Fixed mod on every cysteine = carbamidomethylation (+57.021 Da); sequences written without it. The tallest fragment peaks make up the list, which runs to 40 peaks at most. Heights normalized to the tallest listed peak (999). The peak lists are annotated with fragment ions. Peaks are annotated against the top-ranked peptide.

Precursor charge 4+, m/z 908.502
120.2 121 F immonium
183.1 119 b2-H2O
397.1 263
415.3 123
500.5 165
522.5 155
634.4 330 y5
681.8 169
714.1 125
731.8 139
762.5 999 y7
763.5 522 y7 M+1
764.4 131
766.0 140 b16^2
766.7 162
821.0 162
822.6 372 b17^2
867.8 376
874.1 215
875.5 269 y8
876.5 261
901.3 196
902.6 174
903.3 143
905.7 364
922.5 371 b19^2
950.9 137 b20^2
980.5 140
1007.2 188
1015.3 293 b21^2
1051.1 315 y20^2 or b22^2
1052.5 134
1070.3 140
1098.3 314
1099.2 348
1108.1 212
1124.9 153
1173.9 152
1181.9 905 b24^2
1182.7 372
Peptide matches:
1. SIASTRPGGHIGLIGLLAQGEAFDPLAILGASCIVR, very likely
Molecular formula: C161H268N46O47S; Source protein: NAD(P)-dependent alcohol dehydrogenase (KEC54_17415, A0AAX3W9V0); Protein positions: 246-281; Protein's organism: Methylorubrum extorquens; Residues the ladder does not order: S1-L16, A18-Q19, A22-D24, P25-I28, G30-A31, S32-R36

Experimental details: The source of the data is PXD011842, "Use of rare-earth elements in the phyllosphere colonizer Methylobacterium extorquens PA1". The sample material stems from Methylorubrum extorquens PA1. Experimental condition: strain: PA1; material: bacterial cells; setting: in planta (Arabidopsis thaliana phyllosphere). Digest: trypsin. Acquired on Orbitrap Fusion with HCD. Low-resolution MS/MS; allow 0.5 m/z on fragment masses.